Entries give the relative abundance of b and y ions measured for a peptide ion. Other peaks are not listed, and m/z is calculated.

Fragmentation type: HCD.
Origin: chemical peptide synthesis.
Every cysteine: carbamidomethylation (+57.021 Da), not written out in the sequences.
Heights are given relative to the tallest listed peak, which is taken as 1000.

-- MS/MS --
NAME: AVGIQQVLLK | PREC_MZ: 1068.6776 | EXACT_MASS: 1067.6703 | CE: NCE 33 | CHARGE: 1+
mass, RelativeIntensity, Annotation
147.11, 140, y(1)
171.11, 290, b(2)
228.13, 550, b(3)
260.20, 170, y(2)
341.22, 700, b(4)
373.28, 250, y(3)
469.28, 660, b(5)
472.35, 440, y(4)
597.34, 1000, b(6)
600.41, 330, y(5)
696.40, 940, b(7)
728.47, 340, y(6)
809.49, 390, b(8)
898.57, 260, y(8)
922.57, 140, b(9)

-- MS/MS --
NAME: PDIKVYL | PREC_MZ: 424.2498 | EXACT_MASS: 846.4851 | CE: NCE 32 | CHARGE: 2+
mass, RelativeIntensity, Annotation
132.10, 420, y(1)
213.09, 1000, b(2)
227.64, 20, b(4)^2
277.17, 60, b(5)^2
295.17, 470, y(2)
326.17, 440, b(3)
358.70, 110, b(6)^2
394.23, 40, y(3)
454.27, 300, b(4)
522.33, 300, y(4)
553.33, 340, b(5)
635.41, 140, y(5)
716.40, 90, b(6)
750.44, 150, y(6)

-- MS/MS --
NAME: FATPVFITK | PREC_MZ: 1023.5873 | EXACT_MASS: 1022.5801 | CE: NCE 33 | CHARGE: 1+
mass, RelativeIntensity, Annotation
147.11, 80, y(1)
219.11, 170, b(2)
248.16, 290, y(2)
320.16, 280, b(3)
361.24, 260, y(3)
508.31, 800, y(4)
516.28, 320, b(5)
607.38, 60, y(5)
663.35, 410, b(6)
704.43, 1000, y(6)
776.43, 210, b(7)
805.48, 220, y(7)
877.48, 60, b(8)

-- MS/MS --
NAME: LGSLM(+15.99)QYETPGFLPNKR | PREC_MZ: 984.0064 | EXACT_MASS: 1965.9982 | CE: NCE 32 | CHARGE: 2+
mass, RelativeIntensity, Annotation
171.11, 40, b(2)
175.12, 250, y(1)
258.14, 180, b(3)
303.21, 40, y(2)
371.23, 40, b(4)
464.77, 10, y(8)^2
514.31, 610, y(4)
518.26, 60, b(5)
627.39, 190, y(5)
646.32, 40, b(6)
725.38, 20, y(12)^2
774.46, 70, y(6)
798.90, 50, y(13)^2
809.39, 40, b(7)
831.48, 80, y(7)
855.44, 20, y(14)^2
898.95, 20, y(15)^2
927.46, 30, y(16)^2
928.54, 1000, y(8)
938.43, 30, b(8)
1029.58, 380, y(9)
1039.48, 30, b(9)
1158.63, 380, y(10)
1321.69, 290, y(11)
1449.75, 160, y(12)
1453.70, 20, b(13)
1596.78, 30, y(13)

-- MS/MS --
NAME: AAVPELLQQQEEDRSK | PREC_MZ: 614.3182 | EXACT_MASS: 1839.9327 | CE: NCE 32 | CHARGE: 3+
mass, RelativeIntensity, Annotation
143.08, 160, b(2)
147.11, 10, y(1)
195.63, 10, y(3)^2
234.14, 10, y(2)
242.15, 100, b(3)
390.25, 60, y(3)
505.27, 40, y(4)
510.24, 10, y(8)^2
574.27, 30, y(9)^2
581.33, 60, b(6)
630.81, 90, y(10)^2
634.32, 60, y(5)
687.35, 190, y(11)^2
751.88, 140, y(12)^2
763.36, 90, y(6)
800.40, 1000, y(13)^2
849.94, 50, y(14)^2
891.42, 80, y(7)
1019.48, 100, y(8)
1147.53, 110, y(9)
1260.62, 60, y(10)
1373.70, 30, y(11)

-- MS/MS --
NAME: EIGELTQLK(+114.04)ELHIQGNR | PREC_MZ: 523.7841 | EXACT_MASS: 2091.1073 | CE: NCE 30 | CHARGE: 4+
mass, RelativeIntensity, Annotation
175.12, 70, y(1)
243.13, 110, b(2)
300.16, 180, b(3)
346.18, 140, y(3)
362.70, 130, y(6)^2
403.55, 100, y(9)^3
419.24, 260, y(7)^2
441.25, 190, y(10)^3
474.24, 300, y(4)
483.76, 260, y(8)^2
483.94, 50, y(11)^3
517.62, 530, y(12)^3
555.31, 390, y(13)^3
587.33, 360, y(5)
604.83, 890, y(9)^2
617.33, 390, y(15)^3
661.37, 1000, y(10)^2
724.38, 190, y(6)
725.40, 530, y(11)^2
775.92, 900, y(12)^2
832.47, 270, y(13)^2
837.47, 60, y(7)
966.51, 100, y(8)

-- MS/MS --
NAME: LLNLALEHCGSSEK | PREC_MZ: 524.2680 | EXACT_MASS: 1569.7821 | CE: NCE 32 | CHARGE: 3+
mass, RelativeIntensity, Annotation
147.11, 150, y(1)
227.18, 350, b(2)
276.16, 40, y(2)
341.22, 230, b(3)
363.19, 50, y(3)
402.67, 150, y(7)^2
450.22, 30, y(4)
467.19, 80, y(8)^2
507.24, 140, y(5)
523.73, 320, y(9)^2
525.34, 20, b(5)
559.25, 720, y(10)^2
615.79, 380, y(11)^2
667.27, 330, y(6)
672.81, 1000, y(12)^2
729.36, 410, y(13)^2
804.33, 440, y(7)
933.37, 440, y(8)
1046.46, 450, y(9)
1117.49, 480, y(10)
1230.58, 40, y(11)

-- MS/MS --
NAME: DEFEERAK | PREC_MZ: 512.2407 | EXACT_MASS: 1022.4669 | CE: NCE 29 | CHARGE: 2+
mass, RelativeIntensity, Annotation
147.11, 140, y(1)
218.15, 40, y(2)
245.08, 760, b(2)
374.25, 130, y(3)
390.21, 990, y(6)^2
392.15, 100, b(3)
403.67, 20, b(6)^2
454.73, 370, y(7)^2
521.19, 40, b(4)
632.34, 650, y(5)
779.40, 1000, y(6)
806.33, 60, b(6)
877.37, 80, b(7)

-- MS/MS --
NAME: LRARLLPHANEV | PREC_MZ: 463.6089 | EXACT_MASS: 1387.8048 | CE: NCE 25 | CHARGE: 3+
mass, RelativeIntensity, Annotation
118.09, 318, y(1)
247.13, 91, y(2)
361.17, 91, y(3)
362.25, 91, b(6)^2
410.78, 45, b(7)^2
479.31, 1000, b(8)^2
514.83, 637, b(9)^2
571.85, 773, b(10)^2
636.37, 1000, b(11)^2

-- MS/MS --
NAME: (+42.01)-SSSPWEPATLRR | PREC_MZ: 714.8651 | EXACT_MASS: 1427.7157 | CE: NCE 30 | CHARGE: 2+
mass, RelativeIntensity, Annotation
175.12, 580, y(1)
217.08, 50, b(2)
304.11, 100, b(3)
331.22, 30, y(2)
357.22, 1000, y(6)^2
401.17, 70, b(4)
421.75, 70, y(7)^2
514.79, 50, y(8)^2
545.35, 40, y(4)
563.31, 860, y(9)^2
587.25, 100, b(5)
606.83, 150, y(10)^2
650.34, 130, y(11)^2
713.44, 630, y(6)
716.29, 50, b(6)
842.48, 70, y(7)
1028.56, 70, y(8)
1125.62, 150, y(9)
1254.61, 150, b(11)

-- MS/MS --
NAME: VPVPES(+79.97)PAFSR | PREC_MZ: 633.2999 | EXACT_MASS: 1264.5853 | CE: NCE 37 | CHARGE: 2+
mass, RelativeIntensity, Annotation
175.12, 190, y(1)
197.13, 1000, b(2)
262.15, 100, y(2)
289.16, 40, y(5)^2
296.20, 110, b(3)
409.22, 70, y(3)
480.26, 70, y(4)
485.71, 470, y(8)^2
577.31, 930, y(5)
744.31, 80, y(6)
970.40, 260, y(8)

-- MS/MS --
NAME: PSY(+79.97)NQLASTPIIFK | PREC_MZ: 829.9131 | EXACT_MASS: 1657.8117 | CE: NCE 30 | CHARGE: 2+
mass, RelativeIntensity, Annotation
147.11, 290, y(1)
185.09, 180, b(2)
294.18, 910, y(2)
407.27, 510, y(3)
428.12, 360, b(3)
520.35, 40, y(4)
542.16, 390, b(4)
617.40, 850, y(5)
670.22, 580, b(5)
718.45, 250, y(6)
783.31, 340, b(6)
805.48, 570, y(7)
854.34, 350, b(7)
876.52, 1000, y(8)
941.38, 80, b(8)
989.60, 590, y(9)
1042.42, 180, b(9)
1117.66, 160, y(10)
1231.70, 160, y(11)
1252.56, 160, b(11)
1365.65, 50, b(12)
1474.73, 110, y(12)
1512.71, 20, b(13)
1561.77, 80, y(13)